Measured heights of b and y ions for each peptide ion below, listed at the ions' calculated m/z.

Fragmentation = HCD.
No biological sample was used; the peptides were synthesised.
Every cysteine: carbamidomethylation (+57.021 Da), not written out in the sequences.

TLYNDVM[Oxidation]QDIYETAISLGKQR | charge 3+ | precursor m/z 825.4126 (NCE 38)
175.119 21 y1
215.139 64 b2
216.140 7 y3^2+
303.178 15 y2
344.709 7 y6^2+
378.202 8 b3
401.251 4 y7^2+
431.272 7 y3
487.293 4 y9^2+
488.294 50 y4
601.378 22 y5
607.272 4 b5
633.346 7 y11^2+
688.410 100 y6
706.341 4 b6
801.494 50 y7
811.431 4 y14^2+
872.531 43 y8
884.949 8 y15^2+
973.579 58 y9
1049.018 3 y18^2+
1096.462 4 b9
1102.621 48 y10
1265.685 72 y11
1378.769 22 y12
1493.796 21 y13
1621.854 10 y14

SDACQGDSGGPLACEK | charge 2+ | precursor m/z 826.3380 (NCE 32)
147.113 10 y1
203.066 29 b2
274.103 38 b3
276.155 14 y2
434.134 21 b4
436.186 78 y3
507.223 70 y4
562.193 7 b5
609.775 2 y12^2+
619.214 4 b6
620.307 5 y5
689.790 7 y13^2+
717.360 36 y6
734.241 3 b7
774.381 26 y7
821.273 2 b8
831.403 42 y8
878.294 1 b9
918.435 59 y9
935.316 2 b10
1033.462 23 y10
1090.483 100 y11
1145.453 2 b12
1216.490 2 b13
1218.542 21 y12
1378.573 5 y13
1449.610 2 y14

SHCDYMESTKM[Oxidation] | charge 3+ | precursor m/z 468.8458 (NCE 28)
166.053 9 y1
225.098 30 b2
241.618 4 y4^2+
250.582 3 b4^2+
294.148 29 y2
332.113 2 b5^2+
371.659 3 y6^2+
385.129 11 b3
395.196 20 y3
482.228 64 y4
500.156 72 b4
611.271 48 y5
663.219 100 b5
742.311 8 y6
794.260 19 b6
923.302 1 b7

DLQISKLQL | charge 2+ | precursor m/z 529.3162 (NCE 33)
132.102 28 y1
229.118 85 b2
260.160 22 y2
343.198 2 b6^2+
357.177 76 b3
373.245 16 y3
399.740 1 b7^2+
470.261 12 b4
501.340 25 y4
557.293 6 b5
588.372 100 y5
685.388 5 b6
701.456 81 y6
798.472 12 b7
829.514 20 y7
926.531 5 b8

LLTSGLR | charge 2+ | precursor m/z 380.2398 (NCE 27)
175.119 4 y1
216.632 1 y4^2+
227.175 13 b2
267.156 1 y5^2+
288.203 1 y2
345.224 5 y3
432.257 14 y4
533.304 100 y5
646.388 17 y6

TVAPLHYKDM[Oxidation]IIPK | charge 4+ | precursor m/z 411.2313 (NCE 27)
147.113 5 y1
201.123 13 b2
244.166 19 y2
272.160 1 b3
310.182 1 b6^2+
357.250 1 y3
366.702 1 y6^2+
387.543 5 y9^3+
425.237 4 y10^3+
429.225 1 b11^3+
430.749 2 y7^2+
457.588 67 y11^3+
481.267 100 y12^3+
499.271 1 b13^3+
512.281 9 y8^2+
513.274 2 b9^2+
514.290 4 y13^3+
580.810 19 y9^2+
617.369 2 y5
637.352 12 y10^2+
685.879 24 y11^2+
721.397 4 y12^2+
732.396 1 y6
860.491 1 y7
1023.554 1 y8

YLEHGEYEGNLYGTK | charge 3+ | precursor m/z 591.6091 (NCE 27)
147.113 13 y1
234.626 2 y4^2+
248.160 7 y2
277.155 14 b2
291.168 3 y5^2+
305.182 38 y3
348.190 2 y6^2+
365.164 10 b6^2+
376.701 3 y7^2+
446.695 6 b7^2+
468.245 63 y4
511.217 20 b8^2+
522.753 3 y9^2+
539.727 5 b9^2+
543.256 6 b4
581.329 32 y5
596.749 12 b10^2+
600.278 6 b5
653.291 6 b11^2+
684.315 10 y12^2+
695.372 29 y6
729.320 51 b6
748.836 22 y13^2+
752.394 100 y7
805.378 29 y14^2+
881.436 28 y8
892.384 40 b7
1021.426 14 b8
1044.500 7 y9
1078.448 16 b9
1192.491 17 b10
1230.564 6 y11
1305.575 3 b11

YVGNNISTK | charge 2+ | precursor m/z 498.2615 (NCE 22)
147.113 1 y1
248.160 1 y2
263.139 35 b2
320.160 1 b3
335.193 4 y3
367.196 1 y7^2+
416.730 3 y8^2+
434.203 1 b4
448.277 1 y4
548.246 1 b5
562.320 1 y5
661.330 1 b6
676.362 2 y6
733.384 100 y7
748.362 1 b7
832.452 7 y8
849.410 1 b8

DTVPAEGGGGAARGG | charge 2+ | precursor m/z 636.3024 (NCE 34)
133.061 1 y2
217.082 19 b2
273.143 1 y7^2+
289.162 2 y3
301.654 1 y8^2+
316.150 3 b3
330.165 1 y9^2+
360.199 3 y4
394.686 1 y10^2+
430.204 1 y11^2+
431.236 2 y5
478.731 100 y12^2+
488.258 4 y6
528.265 6 y13^2+
545.279 8 y7
602.300 12 y8
613.283 1 b6
659.322 50 y9
727.326 1 b8
788.365 43 y10
859.402 30 y11
956.454 95 y12
1055.523 2 y13

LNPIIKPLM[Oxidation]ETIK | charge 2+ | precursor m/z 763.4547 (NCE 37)
147.113 36 y1
228.134 99 b2
260.197 12 y2
325.187 45 b3
361.245 6 y3
438.271 18 b4
490.287 6 y4
637.323 14 y5
649.891 31 y11^2+
750.407 4 y6
847.459 100 y7
975.554 42 y8
1088.638 41 y9
1298.775 6 y11